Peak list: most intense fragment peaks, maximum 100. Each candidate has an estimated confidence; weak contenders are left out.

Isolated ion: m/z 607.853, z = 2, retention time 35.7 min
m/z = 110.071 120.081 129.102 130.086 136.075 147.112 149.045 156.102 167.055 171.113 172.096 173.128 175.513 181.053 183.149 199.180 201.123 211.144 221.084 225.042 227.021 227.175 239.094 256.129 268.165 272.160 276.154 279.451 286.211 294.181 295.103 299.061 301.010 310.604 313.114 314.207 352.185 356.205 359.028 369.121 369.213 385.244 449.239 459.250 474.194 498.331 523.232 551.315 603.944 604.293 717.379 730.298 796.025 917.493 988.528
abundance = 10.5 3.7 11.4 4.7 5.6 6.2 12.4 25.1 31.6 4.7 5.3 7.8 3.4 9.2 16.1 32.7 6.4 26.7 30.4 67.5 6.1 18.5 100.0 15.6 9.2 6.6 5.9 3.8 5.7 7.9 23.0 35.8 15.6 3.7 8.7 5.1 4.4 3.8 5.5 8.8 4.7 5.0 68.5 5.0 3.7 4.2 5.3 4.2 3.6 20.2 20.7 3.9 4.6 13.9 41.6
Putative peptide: ILAK[Lactyl]LAQEEK (90%)
Molecular formula: C54H95N13O18 | Calculated monoisotopic mass: 1213.6918 Da | Backbone bonds with an ion: 7 of 9 | Observed mass: 1213.691 Da | Order not shown by the fragments: A6-E8
Matched peaks:
147.112	y1
276.154	y2
604.293	y5
717.379	y6
917.493	y7
459.250	y7²⁺
988.528	y8
551.315	y9²⁺
227.175	b2
498.331	b4
129.102	y1-H2O
130.086	y1-NH3
199.180	a2
385.244	int(LAK[Lactyl])

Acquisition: Sample organism: Frankliniella sp. BIOUG14947-G11. Recorded for this sample: material: whole insect; extract: anti-lactyllysine immunoaffinity enrichment. Digestion was done with trypsin. Instrument: Q Exactive HF; fragmentation: HCD.